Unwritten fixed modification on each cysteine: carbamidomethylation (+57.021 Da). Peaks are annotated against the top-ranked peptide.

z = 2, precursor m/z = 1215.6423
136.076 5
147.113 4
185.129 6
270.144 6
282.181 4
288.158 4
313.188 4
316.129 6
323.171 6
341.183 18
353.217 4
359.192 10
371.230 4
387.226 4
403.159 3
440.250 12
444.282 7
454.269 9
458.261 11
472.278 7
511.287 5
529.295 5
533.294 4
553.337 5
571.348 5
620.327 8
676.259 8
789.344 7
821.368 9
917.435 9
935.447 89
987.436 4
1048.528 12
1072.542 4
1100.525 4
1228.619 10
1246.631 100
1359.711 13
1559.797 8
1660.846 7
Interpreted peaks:
147.113,y1
533.294,y5
620.327,y6
935.447,y8
1048.528,y9
1246.631,y11
1359.711,y12
1559.797,y14
1660.846,y15
185.129,b2
359.192,b4
472.278,b5
571.348,b6
371.230,y3-H2O
458.261,y4-H2O
821.368,y7-NH3
917.435,y8-H2O
1228.619,y11-H2O
341.183,b4-H2O
454.269,b5-H2O
553.337,b6-H2O
444.282,a5
270.144,int(SSI-H2O)
288.158,int(SSI)
316.129,int(PW(diox))
387.226,int(SSIV)
403.159,int(PW(diox)S)
676.259,int(PW(diox)SGSE)
Proposed peptide: IASSIVAQTAEIPTLPW(diox)SGSELK (probable)
Mass error: +0.4 ppm
Matched intensity: 86%
Cleavages seen: 13 of 22
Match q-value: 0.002
Observed mass: 2429.270 Da
Order not shown by the fragments: I1-A2, A7-Q8, A10-E11, P13-T14, P16-W17, G19-L22

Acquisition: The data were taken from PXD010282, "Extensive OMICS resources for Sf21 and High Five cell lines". Species listed for the study: Spodoptera frugiperda and Trichoplusia ni. Conditions of this sample: strain: Sf21; material: cells; extract: tryptic peptides, high pH reversed-phase prefractionated; method: MaxQuant Andromeda peak list, HCD FTMS. Enzymatic digestion was performed using trypsin. Fragment m/z values are singly charged equivalents where a charge could be assigned, and as recorded otherwise.